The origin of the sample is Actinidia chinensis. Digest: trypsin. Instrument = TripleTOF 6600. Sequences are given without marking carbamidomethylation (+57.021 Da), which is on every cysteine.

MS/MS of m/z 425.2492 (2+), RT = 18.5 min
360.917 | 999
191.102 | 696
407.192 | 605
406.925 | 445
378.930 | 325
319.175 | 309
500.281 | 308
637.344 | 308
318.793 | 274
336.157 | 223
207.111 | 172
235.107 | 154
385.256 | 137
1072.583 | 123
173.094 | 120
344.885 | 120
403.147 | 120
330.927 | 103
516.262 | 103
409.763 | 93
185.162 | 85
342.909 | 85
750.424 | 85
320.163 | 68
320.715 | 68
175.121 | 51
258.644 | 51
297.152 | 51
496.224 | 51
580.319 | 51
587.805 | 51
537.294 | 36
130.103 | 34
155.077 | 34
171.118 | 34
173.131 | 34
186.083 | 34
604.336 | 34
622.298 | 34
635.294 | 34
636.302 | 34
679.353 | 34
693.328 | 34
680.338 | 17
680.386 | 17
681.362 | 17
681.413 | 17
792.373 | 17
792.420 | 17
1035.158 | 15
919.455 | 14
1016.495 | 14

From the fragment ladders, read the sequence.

Precursor m/z 425.2492 at 2+ works out to 848.484 Da neutral mass.

Start at 19.018 (water plus a proton) and follow the y series from the C-terminus:
y1 175.121: +156.103 = R
y3 385.256: +210.135 = possibly L/I + P
y4 500.281: +115.025 = D
y5 637.344: +137.063 = H
y6 750.424: +113.080 = L/I
Step from the last y ion to MH+: 99.07 = V

These singly charged ions give only part of the sequence: VLHD[gap 210.135]R. Any L could be I.

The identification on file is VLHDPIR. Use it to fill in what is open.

PI accounts for the 210.135 gap (calc. 210.137).
Total: 848.487 Da calculated, 848.484 Da from the precursor.

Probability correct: 98%
Interpreted peaks: y1 (175.121); a2 (185.162); y5^2+ (319.175); y3 (385.256); y4 (500.281); y5 (637.344); y6 (750.424)